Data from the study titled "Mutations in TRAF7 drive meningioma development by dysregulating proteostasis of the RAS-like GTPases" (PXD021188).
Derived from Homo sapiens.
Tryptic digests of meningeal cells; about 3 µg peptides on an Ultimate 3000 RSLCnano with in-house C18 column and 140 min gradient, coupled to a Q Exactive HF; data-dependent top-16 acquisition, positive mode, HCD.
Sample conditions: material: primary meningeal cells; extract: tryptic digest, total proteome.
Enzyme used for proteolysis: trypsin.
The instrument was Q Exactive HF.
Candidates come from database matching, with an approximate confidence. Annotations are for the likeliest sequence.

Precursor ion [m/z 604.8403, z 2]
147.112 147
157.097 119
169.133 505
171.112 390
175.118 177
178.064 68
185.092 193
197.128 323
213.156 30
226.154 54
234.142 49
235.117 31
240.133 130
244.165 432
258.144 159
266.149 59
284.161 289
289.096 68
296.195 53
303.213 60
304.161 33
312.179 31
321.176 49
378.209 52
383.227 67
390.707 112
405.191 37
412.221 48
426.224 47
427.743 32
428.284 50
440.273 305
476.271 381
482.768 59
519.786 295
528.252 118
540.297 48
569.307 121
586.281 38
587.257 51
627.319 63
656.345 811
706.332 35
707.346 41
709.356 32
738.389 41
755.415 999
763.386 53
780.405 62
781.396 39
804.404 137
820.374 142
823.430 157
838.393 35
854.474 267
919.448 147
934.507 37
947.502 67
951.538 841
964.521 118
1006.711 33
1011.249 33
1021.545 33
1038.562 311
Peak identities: 147.11 y1+; 157.10 int SP-CO; 169.13 int PV-CO; 171.11 b2+; 185.09 int SP; 197.13 int PV; 240.13 b3-H2O+; 258.14 b3+; 266.15 int SPV-H2O; 284.16 int SPV; 296.20 int PVV; 303.21 y2+; 378.21 y6++; 383.23 int SPVV; 427.74 y7++; 440.27 y3+; 476.27 y8++; 519.79 y9++; 569.31 y4+; 656.35 y5+; 738.39 y6-NH3+; 755.42 y6+; 854.47 y7+; 934.51 y8-NH3+; 951.54 y8+; 1021.55 y9-NH3+; 1038.56 y9+
Peptide matches: {"GISPVVSEHRK": 0.99}
Elemental formula: C52H89N17O16; Explained intensity: 71%; Backbone bonds with an ion: 9 of 10; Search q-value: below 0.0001; Source protein: Ataxin-2 (ATXN2, Q99700); Residues: 782-792; Taxon: Homo sapiens